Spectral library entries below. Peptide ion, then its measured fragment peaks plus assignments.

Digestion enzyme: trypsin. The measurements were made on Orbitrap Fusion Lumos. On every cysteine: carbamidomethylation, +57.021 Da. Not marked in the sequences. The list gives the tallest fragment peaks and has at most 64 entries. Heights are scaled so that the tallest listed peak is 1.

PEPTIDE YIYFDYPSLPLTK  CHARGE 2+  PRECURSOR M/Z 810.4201
- 120.081  0.11 F immonium
- 129.102  0.03 y1-H2O
- 136.076  0.93 Y immonium
- 147.113  0.04 y1
- 155.081  0.06
- 167.082  0.03 int. PS-H2O
- 178.189  0.05
- 183.149  0.03 int. LP-CO
- 185.092  0.04 int. PS
- 204.137  0.03
- 211.143  0.04 int. LP
- 215.139  0.03 int. LT
- 230.150  0.03 y2-H2O
- 248.160  0.17 y2
- 249.159  1.00 a2
- 251.101  0.03
- 263.101  0.03 int. FD
- 277.154  0.52 b2
- 280.165  0.07 int. PSL-H2O
- 283.144  0.25 int. YF-CO
- 298.176  0.04 int. PSL
- 302.148  0.07
- 311.139  0.09 int. YF
- 312.190  0.11 int. PLT
- 341.219  0.02
- 361.243  0.04 y3
- 367.199  0.03
- 373.221  0.03
- 395.199  0.05
- 407.228  0.02
- 426.165  0.34 int. YFD
- 440.216  0.06 b3
- 440.286  0.06 y4-H2O
- 442.162  0.03
- 458.296  1.00 y4
- 480.317  0.03
- 508.305  0.02
- 558.251  0.03
- 561.235  0.05
- 571.379  0.09 y5
- 576.261  0.03
- 589.228  0.03 int. YFDY
- 591.348  0.02
- 650.308  0.02
- 657.298  0.02
- 658.414  0.05 y6
- 703.849  0.04
- 705.321  0.03
- 737.459  0.03 y7-H2O
- 755.311  0.03
- 755.464  0.60 y7
- 763.390  0.04
- 878.414  0.04
- 886.394  0.04
- 918.528  0.31 y8
- 949.444  0.02
- 1006.479  0.18
- 1033.553  0.24 y9
- 1105.560  0.09
- 1180.622  0.20 y10
- 1252.611  0.02
- 1309.639  0.03
- 1343.672  0.21 y11
- 1406.669  0.03
P(correct): 99%

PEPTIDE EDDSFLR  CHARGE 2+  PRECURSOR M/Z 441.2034
- 102.055  0.17 a1
- 112.086  0.03 R-NH3 immonium
- 115.086  0.02
- 116.070  0.04
- 120.081  0.30 F immonium
- 129.065  0.03
- 129.102  0.05
- 130.086  0.03
- 130.097  0.02
- 139.050  0.07
- 147.112  0.04
- 155.081  0.05
- 156.113  0.05
- 157.060  0.05
- 158.092  0.09 y1-NH3
- 173.128  0.12
- 175.071  0.19 int. DS-CO
- 175.119  0.83 y1
- 181.060  0.36
- 185.055  0.08 int. DS-H2O
- 199.071  0.33
- 199.106  0.04
- 203.066  0.09 int. DS
- 207.113  0.06 int. SF-CO
- 209.056  0.02
- 217.081  0.09 a2
- 223.107  0.03
- 227.066  0.43 b2-H2O
- 227.102  0.04
- 231.060  0.06 int. DD
- 233.164  0.08 int. FL-CO
- 235.107  0.04 int. SF
- 245.075  0.03 b2
- 261.159  0.03 int. FL
- 271.176  0.16 y2-NH3
- 278.076  0.03
- 288.202  0.92 y2
- 296.089  0.03
- 304.128  0.03
- 310.165  0.03 y5-H2O++
- 324.081  0.04
- 332.123  0.06
- 342.091  0.13 b3-H2O
- 365.107  0.13
- 375.093  0.03
- 383.118  0.04
- 393.106  0.09
- 401.133  0.03
- 411.114  0.17
- 418.245  0.04 y3-NH3
- 429.125  0.15 b4-H2O
- 435.270  0.89 y3
- 504.291  0.05 y4-H2O
- 505.276  0.03 y4-NH3
- 512.175  0.05
- 522.302  1.00 y4
- 530.185  0.10
- 532.288  0.03
- 603.321  0.05
- 619.213  0.03
- 619.315  0.16 y5-H2O
- 637.329  0.75 y5
- 734.347  0.03 y6-H2O
- 752.356  0.27 y6
P(correct): 99%

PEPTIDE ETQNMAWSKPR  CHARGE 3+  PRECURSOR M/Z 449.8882
- 101.071  0.16 Q immonium
- 102.055  0.06 a1
- 104.053  0.08 M immonium
- 110.071  0.15
- 120.081  0.18
- 129.102  0.17
- 130.065  0.12
- 132.081  0.11
- 140.070  0.34
- 147.113  0.06
- 158.081  0.05
- 159.092  0.59 W immonium
- 167.081  0.10
- 170.060  0.31
- 170.092  0.09
- 175.119  0.20 y1
- 185.092  0.25
- 187.087  0.07
- 187.144  0.14
- 195.076  0.12
- 203.102  0.06 a2
- 212.103  0.06
- 213.086  0.11 b2-H2O
- 218.095  0.08 int. NM-CO
- 226.082  0.06
- 233.165  0.20
- 246.091  0.11 int. NM
- 255.144  0.05 y2-NH3
- 258.123  0.06 int. AW
- 261.157  0.06
- 262.085  0.05
- 272.171  0.36 y2
- 281.124  0.05
- 317.125  0.11 int. NMA
- 321.176  0.06
- 323.135  0.14
- 357.120  0.15
- 400.266  0.16 y3
- 428.157  0.10
- 441.763  0.05
- 455.187  0.09 b4-H2O
- 461.235  0.05
- 486.739  0.06 y8-NH3++
- 487.299  0.85 y4
- 550.276  0.09 y9-H2O++
- 598.294  0.11
- 638.298  0.34
- 656.350  0.05 y5-NH3
- 673.377  1.00 y5
- 688.346  0.29
- 744.414  0.77 y6
- 751.373  0.05
- 761.392  0.11
- 785.393  0.18
- 786.374  0.21
- 875.454  0.29 y7
- 885.441  0.16
- 989.497  0.17 y8
- 1000.480  0.10
- 1035.500  0.09
- 1083.501  0.16
- 1099.543  0.09 y9-H2O
- 1100.533  0.37 y9-NH3
- 1140.528  0.05
P(correct): 99%

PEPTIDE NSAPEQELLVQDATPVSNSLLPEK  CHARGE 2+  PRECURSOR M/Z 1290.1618
- 147.112  0.10 y1
- 175.118  0.07
- 199.107  0.11
- 202.081  0.14 b2
- 227.102  0.30
- 244.129  0.07
- 258.145  0.08 y2-H2O
- 262.118  0.06
- 273.119  0.06 b3
- 276.155  0.09 y2
- 315.167  0.05 int. NSL
- 355.159  0.51 int. PEQ
- 371.190  0.09 int. QEL
- 373.207  1.00 y3
- 405.227  0.32
- 430.266  0.11
- 456.205  0.05
- 458.200  0.10
- 476.212  0.16
- 484.203  0.63 int. PEQE
- 484.273  0.07 int. QELL
- 486.294  0.24 y4
- 494.264  0.10
- 495.226  0.07
- 569.292  0.15
- 590.300  0.08
- 593.327  0.12
- 597.289  0.33 int. PEQEL
- 598.316  0.17 int. PVSNSL
- 610.238  0.05 b6-NH3
- 616.311  0.09
- 624.259  0.05
- 657.323  0.10
- 683.282  0.05
- 686.410  0.07 y6
- 694.373  0.09
- 699.344  0.10
- 710.377  0.20
- 711.397  0.17
- 717.381  0.06
- 739.294  0.06 b7-NH3
- 793.444  0.06
- 806.390  0.05
- 809.431  0.07
- 852.363  0.10 b8-NH3
- 887.486  0.18 y8
- 965.492  0.08
- 1030.576  0.11
- 1083.601  0.51 y10
- 1085.618  0.06
- 1184.635  0.07 y11
- 1185.654  0.08
- 1209.603  0.09 b11
- 1226.636  0.90
- 1246.625  0.11
- 1255.662  0.07
- 1256.689  0.08
- 1272.613  0.08
- 1370.728  0.09 y13
- 1371.719  0.09
- 1481.747  0.16 y14-NH3
- 1498.791  0.08 y14
- 1499.776  0.10
- 1597.839  0.15 y15
P(correct): 99%

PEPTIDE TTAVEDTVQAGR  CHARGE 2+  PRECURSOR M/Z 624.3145
- 112.075  0.01
- 120.080  0.02
- 129.102  0.02
- 130.086  0.13
- 143.118  0.11 int. AV-CO
- 145.097  0.02 int. TA-CO
- 147.112  0.04
- 157.096  0.06
- 159.076  0.02
- 169.133  0.01
- 171.112  0.07 int. AV
- 173.092  0.04 int. TA
- 175.106  0.16 a2
- 179.049  0.02
- 185.092  0.35 b2-H2O
- 201.086  0.03
- 201.123  0.03 int. TV
- 203.102  0.15 b2
- 211.106  0.01 int. VE-H2O
- 212.103  0.03
- 228.134  0.01 int. VQ
- 229.117  0.03 int. VE
- 230.116  0.01
- 232.139  0.05 y2
- 236.069  0.03
- 238.117  0.01
- 245.078  0.01 int. ED
- 248.070  0.01
- 256.129  0.52 b3-H2O
- 272.159  0.02 int. TAV
- 274.141  0.21 b3
- 301.088  0.01
- 303.176  0.07 y3
- 328.114  0.01 int. EDT-H2O
- 345.211  0.06 a4
- 346.121  0.01 int. EDT
- 349.158  0.02
- 355.198  0.02 b4-H2O
- 373.208  0.04 b4
- 385.169  0.02
- 414.208  0.04 y4-NH3
- 423.223  0.02
- 424.225  0.05
- 427.181  0.02
- 431.235  0.12 y4
- 478.194  0.01
- 498.219  0.01
- 530.302  0.11 y5
- 599.265  0.01 b6-H2O
- 606.296  0.02
- 613.342  0.01 y6-H2O
- 631.352  0.32 y6
- 728.368  0.02 y7-H2O
- 729.355  0.02 y7-NH3
- 746.377  0.45 y7
- 857.411  0.11 y8-H2O
- 875.419  1.00 y8
- 957.491  0.01
- 974.488  0.45 y9
- 1027.504  0.02
- 1045.525  0.55 y10
- 1238.401  0.01
P(correct): 99%

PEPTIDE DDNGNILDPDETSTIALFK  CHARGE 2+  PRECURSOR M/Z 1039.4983
- 129.102  0.07 y1-H2O
- 147.112  0.10 y1
- 172.071  0.10 int. NG
- 189.099  0.06
- 200.139  0.09
- 203.066  0.05 a2
- 213.087  0.09 int. DP
- 230.078  0.05 int. DN
- 231.060  0.13 b2
- 269.088  0.07
- 283.056  0.08
- 285.155  0.07 int. GNI
- 286.114  0.15 int. NGN
- 294.180  0.24 y2
- 342.129  0.19 int. PDE
- 345.104  0.08 b3
- 384.115  0.08 b4-H2O
- 399.197  0.07 int. NGNI
- 402.124  0.15 b4
- 407.265  0.07 y3
- 425.168  0.10
- 443.175  0.22 int. PDET
- 452.176  0.05
- 454.120  0.19
- 464.103  0.12
- 471.142  0.13
- 478.300  0.41 y4
- 481.132  0.10
- 482.115  0.18
- 498.163  0.07
- 499.140  0.40 b5-NH3
- 516.167  0.29 b5
- 530.210  0.05 int. PDETS
- 558.206  0.08
- 567.208  0.11
- 583.248  0.05
- 584.228  0.13
- 591.387  0.09 y5
- 594.217  0.07
- 595.221  0.16
- 612.225  0.19 b6-NH3
- 613.246  0.23
- 629.251  0.36 b6
- 692.439  0.07 y6
- 708.310  0.10
- 710.269  0.07
- 726.330  0.15
- 728.274  0.07
- 744.338  0.06
- 797.369  0.14
- 815.375  0.15
- 841.353  0.11
- 859.375  0.06
- 880.523  0.06
- 881.507  0.06
- 910.455  0.05
- 912.393  0.06
- 928.465  0.11
- 930.398  0.12
- 1009.555  0.08 y9
- 1043.497  0.13
- 1221.632  1.00 y11
- 1336.661  0.15 y12
- 1449.729  0.25
P(correct): 99%